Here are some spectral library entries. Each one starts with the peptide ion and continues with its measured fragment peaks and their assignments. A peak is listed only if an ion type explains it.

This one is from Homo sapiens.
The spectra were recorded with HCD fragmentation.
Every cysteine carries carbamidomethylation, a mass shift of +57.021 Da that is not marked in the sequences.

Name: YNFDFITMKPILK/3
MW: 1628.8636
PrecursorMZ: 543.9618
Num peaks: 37
104.053 2 imm(M)
120.081 82 imm(F)
129.102 34 y1-H2O
130.086 9 y1-NH3
136.076 100 imm(Y)
147.113 12 y1
183.149 6 internal-PI-CO
187.144 9 y3 2+
197.129 3 internal-IT-H2O
199.180 4 internal-IL-CO
211.144 8 internal-PI
215.139 7 internal-IT
227.175 2 internal-IL
233.164 9 internal-FI-CO
234.123 8 internal-NF-CO
235.107 9 internal-FD-CO
242.186 2 y2-H2O
250.119 2 a2
260.142 3 internal-MK
260.197 8 y2
261.087 7 b2-NH3
261.159 2 internal-FI
262.118 6 internal-NF
263.102 10 internal-FD
278.113 8 b2
324.228 5 internal-PIL
339.238 2 internal-KPI
377.145 5 internal-NFD
410.171 4 internal-FDF
415.762 2 y7 2+
452.323 5 y4-H2O
470.334 22 y4
477.237 2 internal-DFIT
598.427 5 y5
729.466 5 y6
830.516 15 y7
943.602 4 y8
Confidence: near certain

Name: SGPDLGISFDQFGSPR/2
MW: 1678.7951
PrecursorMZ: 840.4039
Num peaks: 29
145.060 1 b2
213.087 22 internal-PD
270.107 10 internal-GPD
272.171 10 y2
326.169 3 internal-PDL
339.130 15 b4-H2O
357.140 22 b4
359.202 4 y3
383.191 4 internal-GPDL
416.224 9 y4
442.229 18 a5
452.212 16 b5-H2O
470.226 16 b5
496.274 3 internal-PDLGI
509.236 18 b6-H2O
527.240 8 b6
563.290 7 y5
622.315 4 b7-H2O
640.330 9 b7
691.348 23 y6
768.373 11 y14 2+
806.376 12 y7
831.395 4 p-H2O 2+
953.445 24 y8
1040.478 100 y9
1153.563 20 y10
1210.582 92 y11
1323.668 11 y12
1438.688 7 y13
Confidence: near certain

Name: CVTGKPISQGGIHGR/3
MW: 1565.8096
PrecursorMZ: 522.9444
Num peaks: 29
110.072 3 imm(H)
133.043 12 a1
175.119 3 y1
183.149 8 internal-PI-CO
185.104 3 y3 2+
186.124 15 internal-GK
201.123 2 internal-VT
211.144 3 internal-PI
232.111 100 a2
232.140 10 y2
260.106 18 b2
287.171 10 internal-TGK
361.153 4 b3
362.690 2 y7 2+
369.200 13 y3
406.213 4 y8 2+
511.281 35 y10 2+
516.944 4 p-H2O 3+
517.273 9 p-NH3 3+
539.301 4 y5
575.326 9 y11 2+
596.326 35 y6
603.836 7 y12 2+
645.359 3 y13-H2O 2+
654.361 47 y13 2+
724.385 10 y7
811.418 28 y8
1004.524 4 y10-NH3
1021.553 68 y10
Confidence: near certain

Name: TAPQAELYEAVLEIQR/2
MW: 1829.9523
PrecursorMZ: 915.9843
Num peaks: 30
136.076 7 imm(Y)
145.097 4 a2
169.097 7 internal-AP
175.119 16 y1
198.124 14 internal-PQ-CO
226.118 66 internal-PQ
242.149 4 a3
297.155 31 internal-APQ
303.176 7 y2
380.196 5 b4-H2O
398.201 5 b4
416.261 21 y3
426.198 40 internal-PQAE
469.246 6 b5
545.304 20 y4
580.270 7 b6-H2O
658.388 32 y5
702.344 8 internal-PQAELY
757.455 28 y6
820.929 4 y14-H2O 2+
828.493 37 y7
829.941 62 y14 2+
957.539 57 y8
1074.499 7 b10
1120.597 100 y9
1233.678 63 y10
1362.738 45 y11
1433.757 62 y12
1561.813 13 y13
1658.886 7 y14
Confidence: near certain

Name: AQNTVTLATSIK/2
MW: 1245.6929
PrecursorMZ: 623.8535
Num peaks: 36
86.097 46 imm(L/I)
87.056 6 imm(N)
101.071 14 imm(Q)
129.102 34 y1-H2O
130.086 10 y1-NH3
147.113 28 y1
157.133 3 internal-LA-CO
172.107 3 a2
173.129 10 internal-TV-CO
183.076 58 b2-NH3
185.129 6 internal-LA
187.144 3 internal-TL-CO
188.103 9 internal-NT-CO
198.087 4 internal-NT-H2O
200.103 100 b2
201.124 11 internal-TV
215.139 7 internal-TL
216.098 19 internal-NT
260.197 10 y2
297.118 7 b3-NH3
314.143 11 b3
347.229 14 y3
397.183 13 b4-H2O
415.193 9 b4
448.279 20 y4
496.252 6 b5-H2O
515.798 7 y10-NH3 2+
519.314 24 y5
579.326 8 y11-H2O 2+
632.395 19 y6
733.445 76 y7
832.512 36 y8
933.556 31 y9
1029.599 15 y10-H2O
1047.604 67 y10
1158.632 3 y11-NH3
Confidence: near certain